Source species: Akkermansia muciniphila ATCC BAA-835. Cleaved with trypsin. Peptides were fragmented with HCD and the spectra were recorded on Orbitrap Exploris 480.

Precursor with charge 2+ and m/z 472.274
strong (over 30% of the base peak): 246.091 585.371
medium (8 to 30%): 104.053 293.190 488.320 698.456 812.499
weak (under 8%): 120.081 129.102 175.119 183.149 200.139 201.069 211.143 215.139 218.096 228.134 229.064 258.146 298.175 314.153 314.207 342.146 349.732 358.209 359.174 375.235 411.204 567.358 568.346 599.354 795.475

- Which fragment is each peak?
  104.053 -> imm(M), 175.119 -> y1, 183.149 -> internal LP-CO, 200.139 -> internal NL-CO, 211.143 -> internal LP, 218.096 -> a2, 228.134 -> internal NL, 229.064 -> b2-NH3, 246.091 -> b2, 293.190 -> y5²⁺, 298.175 -> internal PIS, 314.207 -> internal ISI, 342.146 -> b3-NH3, 349.732 -> y6²⁺, 358.209 -> y3-NH3, 359.174 -> b3, 375.235 -> y3, 488.320 -> y4, 567.358 -> y5-H2O, 568.346 -> y5-NH3, 585.371 -> y5, 698.456 -> y6, 795.475 -> y7-NH3, 812.499 -> y7

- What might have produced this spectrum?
  MNLPISIR (prob. 99%)

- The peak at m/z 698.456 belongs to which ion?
  The signal at m/z 698.456 is annotated y6: the last 6 residues (LPISIR), charge 1+.

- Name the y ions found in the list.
  y1, y3, y4, y5, y6 and y7.

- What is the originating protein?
  UvrABC system protein A (Amuc_1452, B2UL01), residues 1 to 8.